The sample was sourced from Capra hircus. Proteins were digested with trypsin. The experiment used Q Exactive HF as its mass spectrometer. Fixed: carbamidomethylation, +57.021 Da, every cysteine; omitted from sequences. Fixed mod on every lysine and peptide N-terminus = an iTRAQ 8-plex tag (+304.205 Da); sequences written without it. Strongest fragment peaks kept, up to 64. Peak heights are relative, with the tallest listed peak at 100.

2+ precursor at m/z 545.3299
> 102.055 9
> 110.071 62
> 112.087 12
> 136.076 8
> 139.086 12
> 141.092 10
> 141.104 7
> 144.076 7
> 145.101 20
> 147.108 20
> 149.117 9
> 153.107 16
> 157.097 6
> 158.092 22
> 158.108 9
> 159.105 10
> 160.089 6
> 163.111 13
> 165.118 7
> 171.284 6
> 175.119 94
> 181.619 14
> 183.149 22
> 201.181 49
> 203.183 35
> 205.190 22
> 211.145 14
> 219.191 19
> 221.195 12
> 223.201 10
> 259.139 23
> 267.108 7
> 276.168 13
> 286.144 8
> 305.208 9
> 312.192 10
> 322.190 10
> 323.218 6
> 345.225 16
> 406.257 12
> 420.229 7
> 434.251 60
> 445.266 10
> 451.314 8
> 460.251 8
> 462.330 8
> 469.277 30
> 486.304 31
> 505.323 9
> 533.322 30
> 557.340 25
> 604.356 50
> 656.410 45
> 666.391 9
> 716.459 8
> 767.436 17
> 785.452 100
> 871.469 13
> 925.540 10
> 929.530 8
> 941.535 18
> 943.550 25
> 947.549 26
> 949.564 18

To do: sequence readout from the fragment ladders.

Given a precursor m/z of 545.3299 and a charge of 2+, the neutral mass equals 1088.645 Da.

y fragments, read from the C-terminus, starting with one water and one proton (19.018):
y1 175.119: +156.101 = R
y2 276.168: +101.049 = T
y4 486.304: +210.136 = tentatively L/I + P, order unknown
y5 557.340: +71.036 = A
y6 656.410: +99.070 = V
Last y ion to whole peptide (MH+): 433.24 = E with the terminal +304.21

The b-ion series, read from the N-terminus, with a start of 1.007 (one proton):
b1 434.251: +433.244 = E with the terminal +304.21
b2 533.322: +99.071 = V
b3 604.356: +71.034 = A

Partial sequence: EVA[gap 210.136]TR.

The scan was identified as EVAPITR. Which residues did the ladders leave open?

PI accounts for the 210.136 gap (calc. 210.137).
Calculated mass 1088.650 Da; observed 1088.645 Da.

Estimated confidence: 0.95
Fragment matches:
mz,ion
175.119,y1+
276.168,y2+
486.304,y4+
557.340,y5+
656.410,y6+
434.251,b1+
533.322,b2+
604.356,b3+
158.092,y1-NH3+
259.139,y2-NH3+
469.277,y4-NH3+
406.257,a1+
505.323,a2+
312.192,internal PIT
102.055,E immonium
112.087,R-NH3 immonium